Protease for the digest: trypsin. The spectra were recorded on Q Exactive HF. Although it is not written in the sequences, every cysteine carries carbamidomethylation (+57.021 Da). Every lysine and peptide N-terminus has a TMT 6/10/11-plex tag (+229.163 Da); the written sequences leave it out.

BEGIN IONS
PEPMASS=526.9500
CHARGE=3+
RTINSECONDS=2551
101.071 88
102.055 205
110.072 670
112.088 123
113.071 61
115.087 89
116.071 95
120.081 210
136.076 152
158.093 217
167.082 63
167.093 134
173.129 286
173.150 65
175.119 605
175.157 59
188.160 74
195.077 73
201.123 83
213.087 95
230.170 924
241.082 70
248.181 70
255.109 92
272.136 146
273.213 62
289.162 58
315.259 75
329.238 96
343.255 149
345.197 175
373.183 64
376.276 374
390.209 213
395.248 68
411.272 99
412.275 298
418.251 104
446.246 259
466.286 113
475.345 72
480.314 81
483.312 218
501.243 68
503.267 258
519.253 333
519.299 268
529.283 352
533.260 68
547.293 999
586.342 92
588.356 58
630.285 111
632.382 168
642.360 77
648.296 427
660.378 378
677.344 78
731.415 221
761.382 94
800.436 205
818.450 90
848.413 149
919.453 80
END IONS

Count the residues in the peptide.
Peptide length = 12 residues.

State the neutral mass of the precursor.
(m/z − 1.00728) × 3 = 1577.828 Da.

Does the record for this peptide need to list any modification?
No modifications to list.

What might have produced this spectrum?
1. DTTIASLEETNR - high

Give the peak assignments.
102.055 (Imm-E), 112.088 (Imm-R-NH3), 158.093 (y(1)-NH3), 173.129 (internal-SL-CO), 175.119 (y(1)), 201.123 (internal-SL), 230.170 (intact tag), 272.136 (y(2)-NH3), 289.162 (y(2)), 345.197 (b(1)), 373.183 (y(3)-NH3), 390.209 (y(3)), 418.251 (a(2)), 446.246 (b(2)), 501.243 (y(4)-H2O), 519.253 (y(4)), 519.299 (a(3)), 529.283 (b(3)-H2O), 547.293 (b(3)), 630.285 (y(5)-H2O), 632.382 (a(4)), 648.296 (y(5)), 660.378 (b(4)), 731.415 (b(5)), 761.382 (y(6)), 800.436 (b(6)-H2O), 818.450 (b(6)), 848.413 (y(7)), 919.453 (y(8))

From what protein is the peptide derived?
Rho-associated protein kinase 2 (Rock2, P70336), residues 965 to 976.

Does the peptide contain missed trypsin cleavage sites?
Missed sites: 0.

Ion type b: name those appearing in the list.
b1, b2, b3, b4, b5 and b6.